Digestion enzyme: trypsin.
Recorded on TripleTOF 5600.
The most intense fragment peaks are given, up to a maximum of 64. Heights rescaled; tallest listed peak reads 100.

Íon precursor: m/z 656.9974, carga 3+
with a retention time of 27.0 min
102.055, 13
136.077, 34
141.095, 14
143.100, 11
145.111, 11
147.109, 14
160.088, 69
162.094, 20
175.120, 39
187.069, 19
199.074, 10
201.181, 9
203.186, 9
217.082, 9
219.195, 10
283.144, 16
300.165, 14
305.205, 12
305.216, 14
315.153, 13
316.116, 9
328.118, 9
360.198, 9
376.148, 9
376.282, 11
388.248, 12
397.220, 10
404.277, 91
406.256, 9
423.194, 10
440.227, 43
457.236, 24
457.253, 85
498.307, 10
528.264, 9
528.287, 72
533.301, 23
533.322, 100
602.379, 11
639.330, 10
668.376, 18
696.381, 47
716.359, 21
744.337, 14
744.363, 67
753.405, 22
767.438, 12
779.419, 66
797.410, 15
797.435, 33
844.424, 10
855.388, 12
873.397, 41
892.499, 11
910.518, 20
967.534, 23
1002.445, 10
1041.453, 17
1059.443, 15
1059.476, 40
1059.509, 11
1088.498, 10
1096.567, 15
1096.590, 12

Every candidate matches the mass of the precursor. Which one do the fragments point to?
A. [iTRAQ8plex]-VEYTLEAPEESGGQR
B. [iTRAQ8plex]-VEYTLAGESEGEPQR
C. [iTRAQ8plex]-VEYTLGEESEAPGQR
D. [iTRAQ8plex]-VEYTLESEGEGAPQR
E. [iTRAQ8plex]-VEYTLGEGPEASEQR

Select C ([iTRAQ8plex]-VEYTLGEESEAPGQR).

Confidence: confident
Assignments:
| m/z | ion |
|---|---|
| 175.120 | y(1) |
| 360.198 | y(3) |
| 457.253 | y(4) |
| 528.287 | y(5) |
| 744.363 | y(7) |
| 873.397 | y(8) |
| 1002.445 | y(9) |
| 1059.476 | y(10) |
| 404.277 | b(1) |
| 533.322 | b(2) |
| 696.381 | b(3) |
| 797.435 | b(4) |
| 910.518 | b(5) |
| 967.534 | b(6) |
| 1096.590 | b(7) |
| 440.227 | y(4)-NH3 |
| 639.330 | y(6)-H2O |
| 855.388 | y(8)-H2O |
| 1041.453 | y(10)-H2O |
| 779.419 | b(4)-H2O |
| 892.499 | b(5)-H2O |
| 376.282 | a(1) |
| 187.069 | int(GE) |
| 217.082 | int(ES) |
| 316.116 | int(GEE) |
| 102.055 | immonium E |
| 136.077 | immonium Y |